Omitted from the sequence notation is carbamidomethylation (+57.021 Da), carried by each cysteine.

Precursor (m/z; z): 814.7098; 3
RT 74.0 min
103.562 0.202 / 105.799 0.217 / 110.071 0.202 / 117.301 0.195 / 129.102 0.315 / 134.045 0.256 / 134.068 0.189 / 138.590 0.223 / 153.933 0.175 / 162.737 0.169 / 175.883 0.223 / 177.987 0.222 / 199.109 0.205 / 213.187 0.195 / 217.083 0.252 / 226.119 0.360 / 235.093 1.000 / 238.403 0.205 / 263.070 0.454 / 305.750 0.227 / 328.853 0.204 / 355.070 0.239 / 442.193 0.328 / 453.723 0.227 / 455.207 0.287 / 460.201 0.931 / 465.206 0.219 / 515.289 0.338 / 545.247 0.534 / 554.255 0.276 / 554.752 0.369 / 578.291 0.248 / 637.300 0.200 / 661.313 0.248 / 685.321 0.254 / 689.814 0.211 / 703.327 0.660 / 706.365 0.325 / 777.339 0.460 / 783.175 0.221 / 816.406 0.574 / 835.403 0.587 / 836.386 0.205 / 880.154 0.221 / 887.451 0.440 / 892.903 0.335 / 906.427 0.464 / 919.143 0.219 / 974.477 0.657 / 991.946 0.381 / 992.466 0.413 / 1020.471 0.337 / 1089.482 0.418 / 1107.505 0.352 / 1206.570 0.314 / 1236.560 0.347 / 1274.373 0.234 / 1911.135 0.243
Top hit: TPHEIQEANSVDM[Oxidation]SALKDPQTD
Confidence: firm
Molecular formula: C100H160N28O41S
Matched intensity: 64%
Cleavages seen: 17 of 21
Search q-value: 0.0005
Protein: Cytochrome b-c1 complex subunit Rieske, mitochondrial (RIP1, P08067)
Neutral mass: 2441.108 Da
Specificity: one end was not made by the enzyme
Order not fixed by the main ion series: T1-P2, H3-E4, K17-D18, P19-Q20
Peaks accounted for: {"y2": 235.093, "y4": 460.201, "y6": 703.327, "y9": 974.477, "b7": 835.403, "y7": 816.406, "b10-H2O(2+)": 545.247, "b8": 906.427, "int. DM[Oxidation]": 263.070, "y8": 887.451, "b10-H2O": 1089.482, "b18(2+)": 991.946, "b10(2+) isotope": 554.752, "int. PQ": 226.119, "b10": 1107.505, "y11": 1236.560, "b9": 1020.471, "y4-H2O": 442.193, "b6": 706.365, "b11": 1206.570, "b10(2+)": 554.255, "y1": 134.045, "y6-H2O": 685.321, "y2-H2O": 217.083, "b12(2+)": 661.313, "b5": 578.291, "b8(2+)": 453.723, "b4": 465.206, "b2": 199.109, "immonium H": 110.071}

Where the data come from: Organism of origin: Saccharomyces cerevisiae. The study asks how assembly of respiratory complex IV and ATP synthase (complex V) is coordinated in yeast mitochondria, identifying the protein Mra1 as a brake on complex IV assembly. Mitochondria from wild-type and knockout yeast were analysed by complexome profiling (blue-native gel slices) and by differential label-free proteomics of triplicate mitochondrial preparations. Conditions of this sample: material: mitochondria. Digest: trypsin. The peptides were measured on Orbitrap Exploris 480.